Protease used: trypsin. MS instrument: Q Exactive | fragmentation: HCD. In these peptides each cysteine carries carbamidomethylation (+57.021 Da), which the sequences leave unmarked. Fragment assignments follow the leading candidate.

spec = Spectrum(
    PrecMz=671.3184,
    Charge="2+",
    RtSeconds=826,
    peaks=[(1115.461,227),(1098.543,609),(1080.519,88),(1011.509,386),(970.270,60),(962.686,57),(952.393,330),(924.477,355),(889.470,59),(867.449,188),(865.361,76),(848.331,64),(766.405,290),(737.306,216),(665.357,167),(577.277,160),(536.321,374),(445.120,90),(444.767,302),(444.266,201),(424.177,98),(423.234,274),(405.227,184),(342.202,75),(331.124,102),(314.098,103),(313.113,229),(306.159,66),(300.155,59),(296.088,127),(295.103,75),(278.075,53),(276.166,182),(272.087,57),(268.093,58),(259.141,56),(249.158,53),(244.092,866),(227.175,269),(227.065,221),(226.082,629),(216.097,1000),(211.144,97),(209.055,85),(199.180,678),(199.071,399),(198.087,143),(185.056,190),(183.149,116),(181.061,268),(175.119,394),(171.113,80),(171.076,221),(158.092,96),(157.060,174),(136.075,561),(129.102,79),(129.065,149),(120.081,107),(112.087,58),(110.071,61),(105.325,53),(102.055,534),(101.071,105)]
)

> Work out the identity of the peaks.
216.097 (a2), 244.092 (b2), 226.082 (b2-H2O), 1098.543 (y10), 102.055 (imm E), 175.119 (y1), 1011.509 (y9), 536.321 (y4), 924.477 (y8), 766.405 (y6), 423.234 (y3), 313.113 (b3-H2O), 227.065 (b2-NH3), 867.449 (y7), 405.227 (y3-H2O), 276.166 (y2), 665.357 (y5), 120.081 (imm F), 314.098 (b3-NH3), 331.124 (b3), 158.092 (y1-NH3), 112.087 (imm R-NH3), 259.141 (y2-NH3)

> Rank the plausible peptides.
NESSGTTELFTR [almost certain]

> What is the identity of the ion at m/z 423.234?
That's y3 at m/z 423.234, in other words the last 3 residues (FTR), charge 1+.

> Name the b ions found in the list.
b2 and b3.

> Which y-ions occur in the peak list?
y1, y2, y3, y4, y5, y6, y7, y8, y9 and y10.

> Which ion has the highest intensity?
For m/z 216.097, the assignment is a2: the first 2 residues (NE), charge 1+, minus CO.